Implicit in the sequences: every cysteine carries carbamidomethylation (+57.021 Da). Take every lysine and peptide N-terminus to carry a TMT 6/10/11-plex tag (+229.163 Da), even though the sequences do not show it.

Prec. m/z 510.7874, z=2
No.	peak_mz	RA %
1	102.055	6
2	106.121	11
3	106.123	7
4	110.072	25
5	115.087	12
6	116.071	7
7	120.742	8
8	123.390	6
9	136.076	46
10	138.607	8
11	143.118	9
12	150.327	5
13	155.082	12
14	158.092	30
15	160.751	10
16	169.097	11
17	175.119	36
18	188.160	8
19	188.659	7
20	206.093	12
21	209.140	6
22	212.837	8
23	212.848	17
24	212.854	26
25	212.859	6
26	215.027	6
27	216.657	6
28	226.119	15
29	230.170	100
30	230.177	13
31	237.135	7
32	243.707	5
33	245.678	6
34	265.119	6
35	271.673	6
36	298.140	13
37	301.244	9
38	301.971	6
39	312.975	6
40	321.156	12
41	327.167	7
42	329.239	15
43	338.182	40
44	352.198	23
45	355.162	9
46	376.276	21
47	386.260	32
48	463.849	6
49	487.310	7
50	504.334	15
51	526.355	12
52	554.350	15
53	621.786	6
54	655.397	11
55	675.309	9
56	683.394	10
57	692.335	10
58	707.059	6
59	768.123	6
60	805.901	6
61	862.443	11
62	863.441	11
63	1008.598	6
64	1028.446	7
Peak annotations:
y(1): 175.119
y(2): 338.182
y(6): 692.335
b(1): 329.239
b(2): 386.260
b(4): 554.350
b(5): 683.394
y(1)-17: 158.092
y(2)-17: 321.156
y(6)-17: 675.309
a(1): 301.244
a(4): 526.355
a(5): 655.397
int GPA: 226.119
int PAE: 298.140
int GPAE: 355.162
immonium E: 102.055
immonium Y: 136.076
intact tag: 230.170
First choice: VGPAEYR
ID confidence: probable
Lower-ranked matches: none
Modifications: only the fixed ones
Elemental formula: C43[13C]4H74N11[15N]O13
Error: -0.0 ppm
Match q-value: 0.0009
Precursor neutral mass: 1019.560 Da
Stretches of unproven order: P3-A4

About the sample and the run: The specimen is from Drosophila melanogaster. EdU pulse (about 10 min) or thymidine chase (30 min), formaldehyde fixation, click biotinylation, streptavidin capture; trypsin digestion, TMT10plex labelling, MudPIT LC-MS/MS on Exploris 480 (embryos) or Q Exactive HF (S2 cells), Proteome Discoverer search results. Experimental condition: material: whole embryos; time: 3-5 h after egg laying (post-MZT); extract: iPOND streptavidin pull-down of EdU-labelled nascent chromatin; multiplexed conditions: EdU pulse and thymidine chase replicates. The digestion used trypsin. Spectra were acquired by HCD fragmentation.